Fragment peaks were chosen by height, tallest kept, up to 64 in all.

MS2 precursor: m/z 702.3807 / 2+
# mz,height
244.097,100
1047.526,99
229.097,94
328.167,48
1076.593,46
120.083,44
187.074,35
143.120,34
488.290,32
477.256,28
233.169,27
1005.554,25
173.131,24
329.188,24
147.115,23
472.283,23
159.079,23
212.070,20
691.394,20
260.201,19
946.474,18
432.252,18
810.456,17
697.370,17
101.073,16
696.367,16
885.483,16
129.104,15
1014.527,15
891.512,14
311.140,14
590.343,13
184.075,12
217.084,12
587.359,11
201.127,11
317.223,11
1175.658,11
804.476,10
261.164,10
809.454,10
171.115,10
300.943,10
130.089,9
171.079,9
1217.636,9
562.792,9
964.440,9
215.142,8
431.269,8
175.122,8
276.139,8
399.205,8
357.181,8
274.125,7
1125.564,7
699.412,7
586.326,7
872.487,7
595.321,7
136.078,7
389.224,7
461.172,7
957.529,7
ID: NNVANSLTIGC[Carbamidomethyl]LK
Probability: 0.99
Modifications: carbamidomethylation on C11 | Formula: C58H102N18O20S | Error: +16.4 ppm | Matched intensity: 33% | Bonds covered: 10 of 12 | Measured neutral mass: 1402.747 Da
Fragment matches:
129.104,y1-H2O
130.089,y1-NH3
147.115,y1
212.070,b2-NH3
229.097,b2
260.201,y2
311.140,b3-NH3
328.167,b3
399.205,b4
477.256,y4
590.343,y5
691.394,y6
804.476,y7
891.512,y8
1005.554,y9
1076.593,y10
1175.658,y11

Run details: Experimental condition: material: bacterial cells; medium: meat simulation medium; time: exponential growth phase. Proteins were proteolysed with trypsin. The instrument was Q Exactive HF-X, and the fragmentation method was HCD.